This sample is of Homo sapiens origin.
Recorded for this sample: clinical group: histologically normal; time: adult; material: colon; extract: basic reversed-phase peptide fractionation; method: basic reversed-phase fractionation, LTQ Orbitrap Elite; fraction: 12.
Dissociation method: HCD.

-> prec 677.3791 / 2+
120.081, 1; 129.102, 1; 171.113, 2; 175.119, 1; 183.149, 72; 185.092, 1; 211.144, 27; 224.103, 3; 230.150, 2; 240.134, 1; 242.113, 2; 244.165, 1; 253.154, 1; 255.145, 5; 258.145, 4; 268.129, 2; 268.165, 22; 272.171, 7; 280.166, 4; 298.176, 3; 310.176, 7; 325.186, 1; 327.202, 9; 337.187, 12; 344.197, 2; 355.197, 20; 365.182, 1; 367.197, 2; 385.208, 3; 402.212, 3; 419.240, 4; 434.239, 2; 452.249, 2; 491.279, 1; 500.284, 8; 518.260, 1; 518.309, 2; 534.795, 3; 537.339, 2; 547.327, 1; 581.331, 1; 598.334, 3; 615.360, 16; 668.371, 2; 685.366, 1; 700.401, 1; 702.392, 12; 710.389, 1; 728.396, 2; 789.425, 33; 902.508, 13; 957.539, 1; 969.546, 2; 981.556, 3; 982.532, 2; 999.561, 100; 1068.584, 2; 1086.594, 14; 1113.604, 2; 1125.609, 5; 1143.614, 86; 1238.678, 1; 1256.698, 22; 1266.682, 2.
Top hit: PLGSPLSSPVFPR (prob. 99%)
Mods: none
Precursor mass error: -1.2 ppm
Bonds covered: 12 of 12
Observed mass: 1352.744 Da
Residues the ladder does not order: none
Assigned peaks: 120.081: immonium F; 171.113: int LG; 175.119: y1; 183.149: a2; 185.092: int SP; 211.144: b2; 224.103: int GSP-H2O; 240.134: int LGS-H2O; 242.113: int GSP; 255.145: y2-NH3; 258.145: int LGS; 268.165: b3; 272.171: y2; 280.166: int SPL-H2O; 298.176: int SPL; 327.202: a4; 337.187: b4-H2O; 344.197: int PVF; 355.197: b4; 385.208: int SPLS; 402.212: y3-NH3; 419.240: y3; 434.239: b5-H2O; 452.249: b5; 491.279: y9-H2O^2+; 500.284: y9^2+; 518.309: y4; 534.795: y10-H2O^2+; 547.327: b6-H2O; 581.331: int PLSSPV; 598.334: y5-NH3; 615.360: y5; 668.371: parent-H2O^2+; 685.366: y6-NH3; 702.392: y6; 789.425: y7; 902.508: y8; 981.556: y9-H2O; 982.532: y9-NH3; 999.561: y9; 1068.584: y10-H2O; 1086.594: y10; 1125.609: y11-H2O; 1143.614: y11; 1238.678: y12-H2O; 1256.698: y12